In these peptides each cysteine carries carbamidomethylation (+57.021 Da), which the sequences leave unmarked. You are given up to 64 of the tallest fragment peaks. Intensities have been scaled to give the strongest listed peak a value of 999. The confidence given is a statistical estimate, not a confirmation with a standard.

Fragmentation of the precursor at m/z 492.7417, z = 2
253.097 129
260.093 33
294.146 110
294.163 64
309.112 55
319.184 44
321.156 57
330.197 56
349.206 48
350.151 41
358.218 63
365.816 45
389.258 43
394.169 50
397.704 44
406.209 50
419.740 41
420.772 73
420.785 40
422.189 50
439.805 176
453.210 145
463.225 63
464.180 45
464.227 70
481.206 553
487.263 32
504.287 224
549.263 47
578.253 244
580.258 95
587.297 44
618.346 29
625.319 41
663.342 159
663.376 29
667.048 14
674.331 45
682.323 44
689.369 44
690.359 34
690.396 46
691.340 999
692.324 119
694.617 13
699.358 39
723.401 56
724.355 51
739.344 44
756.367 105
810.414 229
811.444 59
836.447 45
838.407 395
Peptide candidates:
* DLDHPIFQ	0.95
Formula: C45H65N11O14 | Monoisotopic mass: 983.4712 Da | Mass error: -2.4 ppm | Explained intensity: 59% | Backbone bonds with an ion: 5 of 7 | Source protein: TonB dependent receptor (CCNA_03615, A0A0H3CDK2) | Position in protein: 318-325 | Organism: Caulobacter vibrioides | Observed mass: 983.469 Da
Fragment assignments:
  691.340 b6
  481.206 b4
  838.407 b7
  578.253 b5
  810.414 a7
  504.287 y4
  663.342 a6
  453.210 a4
  294.146 y2
  756.367 y6
  739.344 y6-NH3
  487.263 y4-NH3

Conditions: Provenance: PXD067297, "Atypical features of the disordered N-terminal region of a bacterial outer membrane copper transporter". Material from Caulobacter vibrioides NA1000 was analysed. Proteins were proteolysed with trypsin. The data come from timsTOF Pro.